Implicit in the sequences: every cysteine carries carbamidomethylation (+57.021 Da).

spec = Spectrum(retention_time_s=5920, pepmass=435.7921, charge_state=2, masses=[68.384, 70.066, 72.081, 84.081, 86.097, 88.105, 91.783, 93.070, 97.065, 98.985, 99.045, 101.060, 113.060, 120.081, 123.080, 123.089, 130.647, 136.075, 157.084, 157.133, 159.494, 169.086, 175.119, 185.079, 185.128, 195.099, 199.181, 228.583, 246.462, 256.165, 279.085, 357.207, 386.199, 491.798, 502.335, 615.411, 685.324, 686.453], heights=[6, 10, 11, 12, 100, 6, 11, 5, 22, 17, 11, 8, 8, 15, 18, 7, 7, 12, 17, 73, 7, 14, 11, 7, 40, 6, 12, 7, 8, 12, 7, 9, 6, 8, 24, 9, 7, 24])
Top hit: ALAILTLR
Probability: 0.95
Competing matches: -
Modifications: none
Elemental formula: C40H75N11O10
Theoretical neutral mass: 869.5698 Da
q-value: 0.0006
Peaks accounted for:
imm(L/I) 86.097
a2 157.133
y1 175.119
b2 185.128
b3 256.165
y4 502.335
y5 615.411
y6 686.453

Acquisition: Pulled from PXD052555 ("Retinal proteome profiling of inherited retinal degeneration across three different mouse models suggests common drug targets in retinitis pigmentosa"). Organism: Mus musculus. Conditions of this sample: material: retina; genotype: Pde6b rd10 homozygous; health: retinitis pigmentosa model; time: postnatal day 38; setting: dark rearing to postnatal day 28, then cyclic light rearing for 9 days; sex: female. Proteins were digested with trypsin. Precursors were fragmented using HCD; instrument: Q Exactive.